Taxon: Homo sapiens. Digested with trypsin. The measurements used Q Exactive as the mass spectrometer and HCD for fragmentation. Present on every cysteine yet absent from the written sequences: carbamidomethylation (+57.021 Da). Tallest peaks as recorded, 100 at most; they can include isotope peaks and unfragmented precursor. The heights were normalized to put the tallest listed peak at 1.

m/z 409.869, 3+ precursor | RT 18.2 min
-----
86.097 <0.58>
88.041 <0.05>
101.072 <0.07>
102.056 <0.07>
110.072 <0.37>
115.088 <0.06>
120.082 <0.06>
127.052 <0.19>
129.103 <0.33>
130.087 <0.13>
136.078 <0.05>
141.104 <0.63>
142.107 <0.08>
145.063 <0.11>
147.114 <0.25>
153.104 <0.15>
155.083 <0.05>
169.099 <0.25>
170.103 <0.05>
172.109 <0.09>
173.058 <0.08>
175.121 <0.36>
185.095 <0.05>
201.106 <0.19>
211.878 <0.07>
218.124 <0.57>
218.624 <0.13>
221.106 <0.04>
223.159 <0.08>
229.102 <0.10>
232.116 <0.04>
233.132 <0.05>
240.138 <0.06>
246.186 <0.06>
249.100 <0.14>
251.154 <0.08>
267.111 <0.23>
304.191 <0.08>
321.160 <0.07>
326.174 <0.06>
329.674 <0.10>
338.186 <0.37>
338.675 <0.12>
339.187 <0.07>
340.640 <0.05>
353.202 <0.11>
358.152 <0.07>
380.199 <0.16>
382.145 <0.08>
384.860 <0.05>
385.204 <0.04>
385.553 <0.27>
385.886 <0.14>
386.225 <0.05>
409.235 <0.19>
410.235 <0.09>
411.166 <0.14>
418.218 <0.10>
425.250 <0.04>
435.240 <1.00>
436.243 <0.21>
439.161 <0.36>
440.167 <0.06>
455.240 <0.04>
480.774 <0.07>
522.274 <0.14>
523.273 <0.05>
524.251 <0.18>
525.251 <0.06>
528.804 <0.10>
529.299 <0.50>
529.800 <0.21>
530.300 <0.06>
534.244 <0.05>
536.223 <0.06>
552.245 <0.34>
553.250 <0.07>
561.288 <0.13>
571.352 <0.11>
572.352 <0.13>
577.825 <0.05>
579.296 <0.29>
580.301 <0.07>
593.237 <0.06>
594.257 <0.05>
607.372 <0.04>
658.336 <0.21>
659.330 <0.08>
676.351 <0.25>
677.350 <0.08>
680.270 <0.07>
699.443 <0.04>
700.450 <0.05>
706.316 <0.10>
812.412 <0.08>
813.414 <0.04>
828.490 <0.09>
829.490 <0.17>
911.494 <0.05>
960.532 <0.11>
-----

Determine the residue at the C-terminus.
Arginine, written R.

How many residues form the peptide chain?
The peptide has 11 residues.

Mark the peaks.
y1 +R = 175.121, y2 +Y = 338.186, y3 +P = 435.240, y3^2 = 218.124, y4 +S = 522.274, y5 +G = 579.296, y6 +P = 676.351, y6^2 = 338.675, b2 +GD = 173.058, b4 +EH = 439.161, b5 +I = 552.245, b7 +PG = 706.316, y2-NH3 = 321.160, y3-NH3 = 418.218, y5-H2O = 561.288, y6-H2O = 658.336, y6-NH3 = 659.330, y6-H2O^2 = 329.674, y8-NH3^2 = 455.240, b5-H2O = 534.244, a2 = 145.063, a4 = 411.166, a5 = 524.251, PG internal = 155.083, SP internal = 185.095, HI-CO internal = 223.159, EH-H2O internal = 249.100, HI internal = 251.154, EH internal = 267.111, EHI internal = 380.199, immonium L/I = 86.097, immonium D = 88.041, immonium E = 102.056, immonium H = 110.072, immonium Y = 136.078, y3^2 iso1 = 218.624, y2 iso1 = 339.187, y3 iso1 = 436.243, b4 iso1 = 440.167, y4 iso1 = 523.273, a5 iso1 = 525.251, b5 iso1 = 553.250, y5 iso1 = 580.301, y6 iso1 = 677.350

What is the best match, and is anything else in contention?
1) GDEHIPGSPYR, 0.99

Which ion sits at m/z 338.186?
At m/z 338.186 the ion is y2, which denotes the last 2 residues (YR), charge 1+.

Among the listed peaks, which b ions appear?
b2, b4, b5 and b7.

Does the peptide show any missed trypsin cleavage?
No, none.

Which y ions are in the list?
y1, y2, y3, y4, y5 and y6.